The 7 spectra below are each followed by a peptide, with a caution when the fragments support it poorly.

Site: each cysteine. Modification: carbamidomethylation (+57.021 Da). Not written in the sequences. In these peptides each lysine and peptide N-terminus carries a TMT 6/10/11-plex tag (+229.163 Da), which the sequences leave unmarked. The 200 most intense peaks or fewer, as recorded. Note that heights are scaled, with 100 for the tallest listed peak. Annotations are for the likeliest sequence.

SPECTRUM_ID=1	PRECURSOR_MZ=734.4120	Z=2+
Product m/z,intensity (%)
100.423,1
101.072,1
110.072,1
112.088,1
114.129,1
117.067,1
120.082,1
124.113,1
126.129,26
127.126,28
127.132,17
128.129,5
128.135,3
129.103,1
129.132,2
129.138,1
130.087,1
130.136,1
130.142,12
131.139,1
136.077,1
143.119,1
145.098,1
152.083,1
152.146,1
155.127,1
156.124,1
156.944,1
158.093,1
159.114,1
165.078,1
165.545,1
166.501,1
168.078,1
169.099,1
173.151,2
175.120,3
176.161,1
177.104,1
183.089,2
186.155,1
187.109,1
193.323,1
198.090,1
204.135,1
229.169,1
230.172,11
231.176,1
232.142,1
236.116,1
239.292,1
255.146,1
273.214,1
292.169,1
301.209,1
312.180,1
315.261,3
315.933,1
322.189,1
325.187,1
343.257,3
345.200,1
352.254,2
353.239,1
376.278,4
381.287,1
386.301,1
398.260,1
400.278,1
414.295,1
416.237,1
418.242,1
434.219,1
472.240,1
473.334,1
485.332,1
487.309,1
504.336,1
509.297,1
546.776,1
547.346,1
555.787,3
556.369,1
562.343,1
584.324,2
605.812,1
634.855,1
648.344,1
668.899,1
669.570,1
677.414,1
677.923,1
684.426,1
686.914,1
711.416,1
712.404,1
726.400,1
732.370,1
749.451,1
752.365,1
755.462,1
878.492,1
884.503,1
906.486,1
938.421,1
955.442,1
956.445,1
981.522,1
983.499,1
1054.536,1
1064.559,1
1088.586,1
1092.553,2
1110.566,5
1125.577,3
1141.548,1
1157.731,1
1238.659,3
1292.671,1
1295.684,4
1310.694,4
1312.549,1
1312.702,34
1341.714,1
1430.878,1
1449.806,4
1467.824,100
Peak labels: 376.278 y1, 584.324 y3, 983.499 y7, 1054.536 y8, 1125.577 y9, 343.257 b1, 414.295 b2, 485.332 b3, 556.369 b4, 684.426 b5, 755.462 b6, 884.503 b7, 1092.553 b9, 509.297 y2-H2O, 315.261 a1, 386.301 a2, 1064.559 a9, 1467.824 parent, 101.072 immonium Q, 230.172 tag ion, 126.129 reporter ion, 127.126 reporter ion, 127.132 reporter ion, 128.129 reporter ion, 128.135 reporter ion, 129.132 reporter ion, 129.138 reporter ion, 130.136 reporter ion, 130.142 reporter ion, 131.139 reporter ion, 231.176 tag ion iso1
Plausible peptides:
1. LAAAQAEGEK, carrying a sodium ion in place of a proton (+21.982 Da) at an undetermined site (0.40)

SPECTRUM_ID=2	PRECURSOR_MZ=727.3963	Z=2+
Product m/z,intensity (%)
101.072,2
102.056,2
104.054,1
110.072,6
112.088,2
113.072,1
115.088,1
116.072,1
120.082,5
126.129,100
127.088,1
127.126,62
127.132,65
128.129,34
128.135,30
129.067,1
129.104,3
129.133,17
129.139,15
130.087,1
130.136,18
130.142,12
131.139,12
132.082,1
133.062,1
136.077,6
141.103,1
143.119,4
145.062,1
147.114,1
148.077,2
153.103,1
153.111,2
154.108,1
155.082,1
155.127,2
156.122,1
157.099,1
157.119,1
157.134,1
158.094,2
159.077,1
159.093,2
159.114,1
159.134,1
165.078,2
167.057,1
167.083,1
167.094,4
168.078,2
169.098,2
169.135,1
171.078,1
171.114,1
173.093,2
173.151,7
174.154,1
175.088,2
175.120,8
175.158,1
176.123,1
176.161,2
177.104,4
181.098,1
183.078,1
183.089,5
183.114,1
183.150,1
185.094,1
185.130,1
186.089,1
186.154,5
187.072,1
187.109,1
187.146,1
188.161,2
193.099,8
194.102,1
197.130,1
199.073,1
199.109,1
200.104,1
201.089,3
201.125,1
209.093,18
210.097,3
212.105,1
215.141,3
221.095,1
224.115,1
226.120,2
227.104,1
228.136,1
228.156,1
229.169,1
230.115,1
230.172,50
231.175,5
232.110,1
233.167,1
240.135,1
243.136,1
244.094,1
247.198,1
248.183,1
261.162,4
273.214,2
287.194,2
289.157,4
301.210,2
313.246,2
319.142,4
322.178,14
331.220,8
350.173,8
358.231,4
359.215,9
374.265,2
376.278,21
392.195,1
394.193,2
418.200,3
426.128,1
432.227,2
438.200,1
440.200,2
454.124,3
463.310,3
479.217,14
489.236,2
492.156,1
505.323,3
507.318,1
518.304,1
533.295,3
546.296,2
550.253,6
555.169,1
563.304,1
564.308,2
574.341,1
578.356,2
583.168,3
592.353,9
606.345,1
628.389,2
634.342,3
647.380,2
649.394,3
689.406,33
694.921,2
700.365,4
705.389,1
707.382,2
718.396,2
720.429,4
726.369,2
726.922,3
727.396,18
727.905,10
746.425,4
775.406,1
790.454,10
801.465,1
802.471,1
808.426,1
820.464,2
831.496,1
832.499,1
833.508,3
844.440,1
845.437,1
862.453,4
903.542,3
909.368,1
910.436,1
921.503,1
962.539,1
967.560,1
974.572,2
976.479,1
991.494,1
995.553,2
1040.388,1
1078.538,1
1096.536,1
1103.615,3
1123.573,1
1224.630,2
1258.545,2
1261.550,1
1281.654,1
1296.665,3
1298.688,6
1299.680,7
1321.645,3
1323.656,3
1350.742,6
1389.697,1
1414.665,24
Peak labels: 376.278 y1, 463.310 y2, 592.353 y3, 707.382 y4, 820.464 y5, 331.220 b1, 533.295 b2, 634.342 b3, 862.453 b5, 991.494 b6, 1078.538 b7, 574.341 y3-H2O, 844.440 b5-H2O, 606.345 a3, 718.396 parent-H2O²⁺, 102.056 immonium E, 159.093 immonium W, 230.172 tag ion, 126.129 reporter ion, 127.126 reporter ion, 127.132 reporter ion, 128.129 reporter ion, 128.135 reporter ion, 129.133 reporter ion, 129.139 reporter ion, 130.136 reporter ion, 130.142 reporter ion, 131.139 reporter ion, 231.175 tag ion iso1
Plausible peptides:
1. TW[+15.9949]TLDESK (0.40)

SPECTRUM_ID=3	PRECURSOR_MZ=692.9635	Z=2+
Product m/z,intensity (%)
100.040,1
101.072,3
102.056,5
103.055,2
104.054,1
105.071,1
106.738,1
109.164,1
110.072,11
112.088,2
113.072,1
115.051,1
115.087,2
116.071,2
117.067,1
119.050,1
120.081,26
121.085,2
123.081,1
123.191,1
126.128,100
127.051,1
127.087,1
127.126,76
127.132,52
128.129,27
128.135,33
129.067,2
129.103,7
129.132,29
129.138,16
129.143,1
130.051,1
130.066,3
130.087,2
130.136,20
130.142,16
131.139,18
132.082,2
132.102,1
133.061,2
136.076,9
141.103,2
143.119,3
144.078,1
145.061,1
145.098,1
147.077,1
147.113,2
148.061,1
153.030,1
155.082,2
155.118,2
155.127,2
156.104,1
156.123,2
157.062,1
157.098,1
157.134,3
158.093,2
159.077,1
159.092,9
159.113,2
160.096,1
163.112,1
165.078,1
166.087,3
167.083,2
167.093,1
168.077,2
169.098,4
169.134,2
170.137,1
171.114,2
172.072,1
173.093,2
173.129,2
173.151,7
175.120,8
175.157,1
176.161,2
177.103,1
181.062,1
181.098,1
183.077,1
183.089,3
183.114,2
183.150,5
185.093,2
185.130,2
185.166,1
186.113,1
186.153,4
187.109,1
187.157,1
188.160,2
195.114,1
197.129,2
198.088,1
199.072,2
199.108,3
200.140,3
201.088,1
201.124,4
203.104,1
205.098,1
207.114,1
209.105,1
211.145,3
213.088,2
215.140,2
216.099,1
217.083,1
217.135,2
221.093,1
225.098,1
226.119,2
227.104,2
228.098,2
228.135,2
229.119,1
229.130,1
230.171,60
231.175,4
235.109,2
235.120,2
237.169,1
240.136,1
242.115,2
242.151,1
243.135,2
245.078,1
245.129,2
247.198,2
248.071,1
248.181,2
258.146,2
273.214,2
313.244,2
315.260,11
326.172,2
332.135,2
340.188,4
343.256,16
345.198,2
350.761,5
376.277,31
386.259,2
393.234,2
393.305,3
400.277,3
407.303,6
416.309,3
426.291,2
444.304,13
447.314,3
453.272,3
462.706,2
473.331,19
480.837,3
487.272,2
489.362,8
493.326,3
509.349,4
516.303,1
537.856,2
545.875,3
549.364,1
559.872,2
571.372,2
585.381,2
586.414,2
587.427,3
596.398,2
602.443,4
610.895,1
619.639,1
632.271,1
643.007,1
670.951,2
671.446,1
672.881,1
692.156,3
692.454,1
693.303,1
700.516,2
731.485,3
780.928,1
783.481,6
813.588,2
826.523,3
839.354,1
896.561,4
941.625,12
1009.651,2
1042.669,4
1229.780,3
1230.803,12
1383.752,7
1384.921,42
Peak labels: 376.277 y1, 489.362 y2, 602.443 y3, 731.485 y4, 941.625 y6, 1042.669 y7, 343.256 b1, 444.304 b2, 783.481 b5, 896.561 b6, 1009.651 b7, 426.291 b2-H2O, 315.260 a1, 416.309 a2, 1384.921 parent, 340.188 int(PIE), 453.272 int(PIEL), 102.056 immonium E, 230.171 tag ion, 126.128 reporter ion, 127.126 reporter ion, 127.132 reporter ion, 128.129 reporter ion, 128.135 reporter ion, 129.132 reporter ion, 129.138 reporter ion, 129.143 reporter ion, 130.136 reporter ion, 130.142 reporter ion, 131.139 reporter ion, 231.175 tag ion iso1
Plausible peptides:
1. LTPIELIK (0.99)
Modifications: only the fixed ones
Bonds covered: 6 of 7
Protein match: Dehydrogenase with different specificities (Related to short-chain alcohol dehydrogenases) (H16_A0931, Q0KD44)
Specificity: one end was not made by the enzyme
Order not shown by the fragments: P3-I4

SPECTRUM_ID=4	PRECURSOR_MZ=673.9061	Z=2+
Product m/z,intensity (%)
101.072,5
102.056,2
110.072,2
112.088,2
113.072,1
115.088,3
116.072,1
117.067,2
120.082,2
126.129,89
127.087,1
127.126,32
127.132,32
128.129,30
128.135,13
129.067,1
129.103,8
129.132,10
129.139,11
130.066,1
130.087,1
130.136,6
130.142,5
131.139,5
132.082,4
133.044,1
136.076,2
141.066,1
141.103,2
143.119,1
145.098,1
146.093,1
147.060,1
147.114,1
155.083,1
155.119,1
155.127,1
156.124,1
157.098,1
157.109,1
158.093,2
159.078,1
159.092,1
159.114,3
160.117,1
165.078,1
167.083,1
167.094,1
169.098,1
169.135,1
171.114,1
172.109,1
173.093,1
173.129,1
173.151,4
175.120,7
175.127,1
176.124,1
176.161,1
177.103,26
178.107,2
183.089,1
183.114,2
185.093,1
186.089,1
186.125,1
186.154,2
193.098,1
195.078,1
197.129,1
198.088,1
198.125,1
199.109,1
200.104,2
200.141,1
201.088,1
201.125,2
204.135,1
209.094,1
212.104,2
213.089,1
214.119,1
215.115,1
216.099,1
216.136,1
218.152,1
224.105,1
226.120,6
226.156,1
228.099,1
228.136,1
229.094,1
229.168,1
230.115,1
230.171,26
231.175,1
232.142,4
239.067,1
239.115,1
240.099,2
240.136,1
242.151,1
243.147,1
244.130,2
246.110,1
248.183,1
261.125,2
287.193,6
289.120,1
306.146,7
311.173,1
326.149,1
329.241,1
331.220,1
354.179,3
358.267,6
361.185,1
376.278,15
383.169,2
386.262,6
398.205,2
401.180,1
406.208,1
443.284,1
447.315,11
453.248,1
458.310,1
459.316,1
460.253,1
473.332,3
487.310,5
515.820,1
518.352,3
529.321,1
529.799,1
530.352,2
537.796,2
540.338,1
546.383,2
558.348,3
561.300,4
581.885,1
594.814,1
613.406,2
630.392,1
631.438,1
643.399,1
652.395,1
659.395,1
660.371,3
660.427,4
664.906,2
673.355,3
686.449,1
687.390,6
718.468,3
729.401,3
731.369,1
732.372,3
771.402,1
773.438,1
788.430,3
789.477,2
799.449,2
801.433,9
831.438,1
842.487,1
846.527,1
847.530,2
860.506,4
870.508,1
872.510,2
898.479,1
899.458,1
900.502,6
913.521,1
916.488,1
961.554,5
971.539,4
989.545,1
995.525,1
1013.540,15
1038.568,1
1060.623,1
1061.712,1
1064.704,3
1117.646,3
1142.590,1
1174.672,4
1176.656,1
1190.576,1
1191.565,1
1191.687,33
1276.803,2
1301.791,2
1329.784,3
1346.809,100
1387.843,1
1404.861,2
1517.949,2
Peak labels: 376.278 y1, 447.315 y2, 546.383 y3, 660.427 y4, 789.477 y5, 860.506 y6, 961.554 y7, 1060.623 y8, 287.193 b1, 386.262 b2, 487.310 b3, 558.348 b4, 687.390 b5, 801.433 b6, 900.502 b7, 971.539 b8, 643.399 y4-NH3, 540.338 b4-H2O, 358.267 a2, 459.316 a3, 530.352 a4, 659.395 a5, 773.438 a6, 872.510 a7, 664.906 parent-H2O²⁺, 1346.809 parent, 102.056 immonium E, 230.171 tag ion, 126.129 reporter ion, 127.126 reporter ion, 127.132 reporter ion, 128.129 reporter ion, 128.135 reporter ion, 129.132 reporter ion, 129.139 reporter ion, 130.136 reporter ion, 130.142 reporter ion, 131.139 reporter ion, 231.175 tag ion iso1
Plausible peptides:
1. GVTAENVAK (0.99)
Modifications: only the fixed ones
Bonds covered: 8 of 8
Protein match: Beta-ketothiolase BktB (bktB, Q0KBP1)
Specificity: one end was not made by the enzyme
Order not shown by the fragments: none

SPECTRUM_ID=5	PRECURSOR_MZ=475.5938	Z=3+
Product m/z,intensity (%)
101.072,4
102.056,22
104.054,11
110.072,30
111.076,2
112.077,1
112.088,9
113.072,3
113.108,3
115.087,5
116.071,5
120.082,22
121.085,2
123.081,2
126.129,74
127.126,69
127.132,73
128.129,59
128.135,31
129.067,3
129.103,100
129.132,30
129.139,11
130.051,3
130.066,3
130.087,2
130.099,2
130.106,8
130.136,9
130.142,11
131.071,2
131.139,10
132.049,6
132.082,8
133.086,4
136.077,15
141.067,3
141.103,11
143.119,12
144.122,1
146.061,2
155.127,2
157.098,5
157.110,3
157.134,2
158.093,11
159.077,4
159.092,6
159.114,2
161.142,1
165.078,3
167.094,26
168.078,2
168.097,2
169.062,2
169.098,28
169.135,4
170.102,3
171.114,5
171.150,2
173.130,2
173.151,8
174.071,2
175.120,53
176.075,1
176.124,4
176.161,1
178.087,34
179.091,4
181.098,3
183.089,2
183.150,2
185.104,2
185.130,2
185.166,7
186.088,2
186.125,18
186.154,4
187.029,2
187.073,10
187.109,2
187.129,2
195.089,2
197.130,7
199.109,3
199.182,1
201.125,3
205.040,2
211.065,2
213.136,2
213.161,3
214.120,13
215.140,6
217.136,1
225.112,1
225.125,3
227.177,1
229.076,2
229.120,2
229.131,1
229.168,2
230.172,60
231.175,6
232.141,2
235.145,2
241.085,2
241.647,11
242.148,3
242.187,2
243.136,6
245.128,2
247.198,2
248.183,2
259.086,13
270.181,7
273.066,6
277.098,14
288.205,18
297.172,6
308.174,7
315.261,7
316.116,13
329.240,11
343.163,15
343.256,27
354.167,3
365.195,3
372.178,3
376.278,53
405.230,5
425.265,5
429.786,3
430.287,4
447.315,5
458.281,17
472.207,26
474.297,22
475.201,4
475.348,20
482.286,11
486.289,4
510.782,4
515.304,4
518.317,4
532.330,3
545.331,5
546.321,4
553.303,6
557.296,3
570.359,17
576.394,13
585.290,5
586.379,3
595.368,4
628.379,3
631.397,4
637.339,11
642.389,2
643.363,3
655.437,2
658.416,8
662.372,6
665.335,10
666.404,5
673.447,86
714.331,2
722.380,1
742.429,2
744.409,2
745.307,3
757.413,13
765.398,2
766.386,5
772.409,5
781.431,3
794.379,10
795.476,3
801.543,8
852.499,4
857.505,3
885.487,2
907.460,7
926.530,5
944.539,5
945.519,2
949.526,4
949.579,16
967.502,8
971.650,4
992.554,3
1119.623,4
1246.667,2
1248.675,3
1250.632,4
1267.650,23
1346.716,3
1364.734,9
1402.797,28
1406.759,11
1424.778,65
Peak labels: 175.120 y1, 405.230 y3, 518.317 y4, 631.397 y5, 967.502 y8, 329.240 b1, 458.281 b2, 515.304 b3, 643.363 b4, 794.379 b5, 907.460 b6, 1119.623 b8, 157.110 y1-H2O, 158.093 y1-NH3, 765.398 y6-NH3, 430.287 a2, 1424.778 parent, 101.072 immonium Q, 102.056 immonium E, 104.054 immonium M, 112.088 immonium R-NH3, 230.172 tag ion, 126.129 reporter ion, 127.126 reporter ion, 127.132 reporter ion, 128.129 reporter ion, 128.135 reporter ion, 129.132 reporter ion, 129.139 reporter ion, 130.136 reporter ion, 130.142 reporter ion, 131.139 reporter ion, 176.124 y1 iso1, 231.175 tag ion iso1
Plausible peptides:
1. VEGQELLVMR with a sodium ion in place of a proton (+21.982 Da) (unlocalised) (0.40)

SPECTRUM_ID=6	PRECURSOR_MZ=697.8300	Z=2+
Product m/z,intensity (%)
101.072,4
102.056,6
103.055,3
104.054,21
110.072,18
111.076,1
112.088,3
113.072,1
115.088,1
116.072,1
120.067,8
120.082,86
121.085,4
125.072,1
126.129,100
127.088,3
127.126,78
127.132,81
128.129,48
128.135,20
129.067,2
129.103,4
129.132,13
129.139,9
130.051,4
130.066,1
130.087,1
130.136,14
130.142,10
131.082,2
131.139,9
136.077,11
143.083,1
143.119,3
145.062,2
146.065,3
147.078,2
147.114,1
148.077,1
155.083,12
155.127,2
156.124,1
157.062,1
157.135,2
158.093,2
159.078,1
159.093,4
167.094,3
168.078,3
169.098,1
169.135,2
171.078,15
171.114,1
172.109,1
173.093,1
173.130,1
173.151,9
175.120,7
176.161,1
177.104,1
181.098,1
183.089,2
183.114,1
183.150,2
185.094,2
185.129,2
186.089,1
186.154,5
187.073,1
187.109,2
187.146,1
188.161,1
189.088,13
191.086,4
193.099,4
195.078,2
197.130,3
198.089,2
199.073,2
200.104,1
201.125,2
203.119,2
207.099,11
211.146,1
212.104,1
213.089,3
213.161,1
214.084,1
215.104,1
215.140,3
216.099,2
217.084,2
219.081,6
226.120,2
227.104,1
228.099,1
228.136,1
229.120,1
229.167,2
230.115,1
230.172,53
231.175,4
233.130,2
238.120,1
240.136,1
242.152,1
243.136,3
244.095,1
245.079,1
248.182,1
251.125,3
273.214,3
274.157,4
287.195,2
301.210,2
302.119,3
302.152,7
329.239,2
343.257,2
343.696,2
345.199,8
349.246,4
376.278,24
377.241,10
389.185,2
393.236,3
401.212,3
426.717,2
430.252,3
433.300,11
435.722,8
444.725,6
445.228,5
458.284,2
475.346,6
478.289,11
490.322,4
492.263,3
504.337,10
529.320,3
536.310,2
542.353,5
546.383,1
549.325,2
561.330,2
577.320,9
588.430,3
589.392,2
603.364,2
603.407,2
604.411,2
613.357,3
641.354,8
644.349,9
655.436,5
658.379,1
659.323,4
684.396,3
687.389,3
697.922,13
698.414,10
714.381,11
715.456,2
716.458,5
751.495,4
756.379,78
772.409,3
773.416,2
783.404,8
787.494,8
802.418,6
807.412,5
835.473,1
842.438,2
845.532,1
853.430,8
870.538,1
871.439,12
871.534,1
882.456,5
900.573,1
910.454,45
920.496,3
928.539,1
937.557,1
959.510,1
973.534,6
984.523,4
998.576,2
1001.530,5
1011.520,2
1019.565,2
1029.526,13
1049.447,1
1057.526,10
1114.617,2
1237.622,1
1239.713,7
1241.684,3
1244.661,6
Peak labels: 120.067 y1, 207.099 y2, 377.241 b1, 478.289 b2, 641.354 b3, 756.379 b4, 853.430 b5, 910.454 b6, 1057.526 b7, 102.056 y1-H2O, 189.088 y2-H2O, 349.246 a1, 613.357 a3, 882.456 a6, 1029.526 a7, 127.088 int(PG-CO), 155.083 int(PG), 185.094 int(DP-CO), 191.086 int(MS-CO), 213.089 int(DP), 219.081 int(MS), 302.152 int(PGF), 104.054 immonium M, 120.082 immonium F, 136.077 immonium Y, 230.172 tag ion, 126.129 reporter ion, 127.126 reporter ion, 127.132 reporter ion, 128.129 reporter ion, 128.135 reporter ion, 129.132 reporter ion, 129.139 reporter ion, 130.136 reporter ion, 130.142 reporter ion, 131.139 reporter ion, 121.085 immonium F iso1, 231.175 tag ion iso1
Plausible peptides:
1. FTYDPGFMST (0.99)
Modifications: only the fixed ones
Bonds covered: 9 of 9
Protein match: Citrate synthase (cisY, Q0K8G2)
Specificity: one end was not made by the enzyme
Order not shown by the fragments: none

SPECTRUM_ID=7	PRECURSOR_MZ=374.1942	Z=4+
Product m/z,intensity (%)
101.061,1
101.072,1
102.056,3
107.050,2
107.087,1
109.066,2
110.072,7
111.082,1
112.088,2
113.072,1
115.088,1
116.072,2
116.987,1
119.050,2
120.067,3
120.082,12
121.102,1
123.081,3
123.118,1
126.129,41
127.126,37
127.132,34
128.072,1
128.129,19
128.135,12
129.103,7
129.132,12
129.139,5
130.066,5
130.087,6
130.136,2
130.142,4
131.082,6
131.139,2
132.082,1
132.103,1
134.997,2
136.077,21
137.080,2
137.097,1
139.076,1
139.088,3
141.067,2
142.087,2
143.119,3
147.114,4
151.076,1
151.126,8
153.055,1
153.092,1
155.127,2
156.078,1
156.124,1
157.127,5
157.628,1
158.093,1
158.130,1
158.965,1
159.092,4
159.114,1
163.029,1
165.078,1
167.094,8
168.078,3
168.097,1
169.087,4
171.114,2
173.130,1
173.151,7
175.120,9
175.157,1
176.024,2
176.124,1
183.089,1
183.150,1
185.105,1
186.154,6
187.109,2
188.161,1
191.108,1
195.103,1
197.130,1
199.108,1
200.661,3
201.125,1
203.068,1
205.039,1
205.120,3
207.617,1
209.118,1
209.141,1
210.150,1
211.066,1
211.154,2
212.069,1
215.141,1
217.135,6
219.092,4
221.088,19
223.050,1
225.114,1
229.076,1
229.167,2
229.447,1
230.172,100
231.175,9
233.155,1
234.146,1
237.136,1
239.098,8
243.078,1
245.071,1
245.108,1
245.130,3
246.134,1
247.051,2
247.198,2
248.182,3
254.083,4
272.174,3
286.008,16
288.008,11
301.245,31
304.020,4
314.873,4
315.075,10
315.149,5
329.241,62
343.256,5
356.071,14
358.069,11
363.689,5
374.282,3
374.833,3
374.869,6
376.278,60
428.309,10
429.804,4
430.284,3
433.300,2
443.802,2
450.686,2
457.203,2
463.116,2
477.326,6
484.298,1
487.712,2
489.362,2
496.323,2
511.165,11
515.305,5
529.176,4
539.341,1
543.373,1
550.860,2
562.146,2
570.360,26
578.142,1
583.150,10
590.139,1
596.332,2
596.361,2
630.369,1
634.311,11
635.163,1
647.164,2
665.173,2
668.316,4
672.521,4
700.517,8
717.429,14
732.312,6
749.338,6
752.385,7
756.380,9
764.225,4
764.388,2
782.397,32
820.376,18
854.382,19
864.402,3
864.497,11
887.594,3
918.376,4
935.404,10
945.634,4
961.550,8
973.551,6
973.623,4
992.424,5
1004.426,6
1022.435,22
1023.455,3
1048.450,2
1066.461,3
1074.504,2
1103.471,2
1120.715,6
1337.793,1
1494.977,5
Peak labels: 376.278 y1, 477.326 y2, 864.402 y5, 1066.461 y7, 329.241 b1, 428.309 b2, 630.369 b4, 854.382 b6, 1048.450 y7-H2O, 301.245 a1, 136.077 immonium Y, 230.172 tag ion, 126.129 reporter ion, 127.126 reporter ion, 127.132 reporter ion, 128.129 reporter ion, 128.135 reporter ion, 129.132 reporter ion, 129.139 reporter ion, 130.136 reporter ion, 130.142 reporter ion, 131.139 reporter ion, 137.080 immonium Y iso1, 231.175 tag ion iso1
Plausible peptides:
1. VVSDADYTK with a calcium ion in place of two protons (+37.947 Da) (unlocalised) (0.90)
Protein match: Cytochrome c oxidase subunit 2 (ctaC, Q0KES8)

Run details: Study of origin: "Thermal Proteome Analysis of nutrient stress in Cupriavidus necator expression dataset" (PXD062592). The biological material was derived from Cupriavidus necator H16. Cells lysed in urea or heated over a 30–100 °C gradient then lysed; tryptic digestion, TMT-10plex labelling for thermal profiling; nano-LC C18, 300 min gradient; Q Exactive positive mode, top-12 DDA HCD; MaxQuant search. Proteolysis was carried out with trypsin. Instrument used: Q Exactive. Peaks come from MaxQuant's processed lists, in which most multiply charged fragments are given as 1+.